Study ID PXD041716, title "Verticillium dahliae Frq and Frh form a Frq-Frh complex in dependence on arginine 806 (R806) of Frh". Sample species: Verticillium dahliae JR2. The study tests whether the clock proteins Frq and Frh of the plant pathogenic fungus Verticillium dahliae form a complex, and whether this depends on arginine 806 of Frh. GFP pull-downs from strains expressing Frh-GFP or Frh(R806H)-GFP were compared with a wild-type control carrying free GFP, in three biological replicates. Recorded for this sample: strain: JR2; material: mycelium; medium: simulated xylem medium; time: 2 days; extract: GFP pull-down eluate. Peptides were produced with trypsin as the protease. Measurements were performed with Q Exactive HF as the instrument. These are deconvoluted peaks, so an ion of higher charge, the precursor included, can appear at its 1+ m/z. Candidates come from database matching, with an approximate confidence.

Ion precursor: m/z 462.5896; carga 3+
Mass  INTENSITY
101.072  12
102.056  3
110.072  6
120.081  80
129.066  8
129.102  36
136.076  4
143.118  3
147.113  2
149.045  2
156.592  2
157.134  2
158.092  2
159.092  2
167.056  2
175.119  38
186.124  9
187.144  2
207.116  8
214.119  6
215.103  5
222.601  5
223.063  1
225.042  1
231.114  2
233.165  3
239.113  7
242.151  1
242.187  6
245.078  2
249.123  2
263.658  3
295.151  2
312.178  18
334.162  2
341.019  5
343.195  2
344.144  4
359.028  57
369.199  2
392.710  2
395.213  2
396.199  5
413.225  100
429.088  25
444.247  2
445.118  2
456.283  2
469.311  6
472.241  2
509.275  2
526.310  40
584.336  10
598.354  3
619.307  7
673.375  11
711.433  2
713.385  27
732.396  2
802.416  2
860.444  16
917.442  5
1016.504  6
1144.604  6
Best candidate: GALKVDEFITHR
Match confidence: 99%
Modified residues: none
Molecular formula: C62H100N18O18
Calculated monoisotopic mass: 1384.7463 Da
Mass error: +0.5 ppm
Explained intensity: 70%
Backbone bonds with an ion: 10 of 11
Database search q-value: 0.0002
Protein: S-(hydroxymethyl)glutathione dehydrogenase (BJF96_g2652, A0A2J8FS23)
Matched peaks: 101.072 (a2), 102.056 (imm. E), 110.072 (imm. H), 120.081 (imm. F), 129.066 (b2), 156.592 (y2 2+), 158.092 (y1-NH3), 175.119 (y1), 207.116 (y3 2+), 215.103 (VD internal), 239.113 (TH internal), 242.151 (b3), 242.187 (LK internal), 245.078 (DE internal), 263.658 (y4 2+), 295.151 (y2-NH3), 312.178 (y2), 343.195 (KVD internal), 344.144 (VDE internal), 392.710 (y6-H2O 2+), 395.213 (y3-H2O), 396.199 (y3-NH3), 413.225 (y3), 456.283 (LKVD internal), 469.311 (b5), 472.241 (KVDE internal), 509.275 (y4-NH3), 526.310 (y4), 584.336 (b6), 673.375 (y5), 713.385 (b7), 802.416 (y6), 860.444 (b8), 917.442 (y7), 1016.504 (y8), 1144.604 (y9)